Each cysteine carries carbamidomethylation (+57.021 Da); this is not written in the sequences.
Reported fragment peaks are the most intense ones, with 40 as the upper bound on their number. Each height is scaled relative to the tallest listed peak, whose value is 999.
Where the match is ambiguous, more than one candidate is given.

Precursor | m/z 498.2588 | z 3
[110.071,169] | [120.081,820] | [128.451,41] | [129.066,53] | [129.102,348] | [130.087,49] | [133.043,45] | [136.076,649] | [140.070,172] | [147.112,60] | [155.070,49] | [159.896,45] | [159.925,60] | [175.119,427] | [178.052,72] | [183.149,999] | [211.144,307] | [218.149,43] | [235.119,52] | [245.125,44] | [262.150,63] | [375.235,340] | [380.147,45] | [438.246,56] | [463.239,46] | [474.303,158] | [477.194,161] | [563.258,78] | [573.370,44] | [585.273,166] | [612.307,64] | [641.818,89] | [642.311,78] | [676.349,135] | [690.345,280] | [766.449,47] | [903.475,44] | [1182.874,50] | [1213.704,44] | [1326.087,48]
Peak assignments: {"175.119": "y1", "262.150": "y2", "375.235": "y3", "474.303": "y4", "573.370": "y5", "463.239": "y9^2", "585.273": "y11^2", "641.818": "y12^2", "690.345": "y13^2", "211.144": "b2", "245.125": "y2-NH3", "183.149": "a2"}
Putative peptide: IPIEDGSGEVVLSR + a sodium ion in place of a proton (+21.982 Da) (site open) [probable]
Source protein: Complement C3 (C3, P01024) | Protein positions: 291-304 | Protein's organism: Homo sapiens | Measured neutral mass: 1491.755 Da

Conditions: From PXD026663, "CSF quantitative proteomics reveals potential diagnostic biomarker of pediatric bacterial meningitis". The sample comes from Homo sapiens. Experimental condition: material: cerebrospinal fluid. Proteins were digested with trypsin. What were the spectra measured on? Q Exactive. Fragment m/z values are singly charged equivalents where a charge could be assigned, and as recorded otherwise.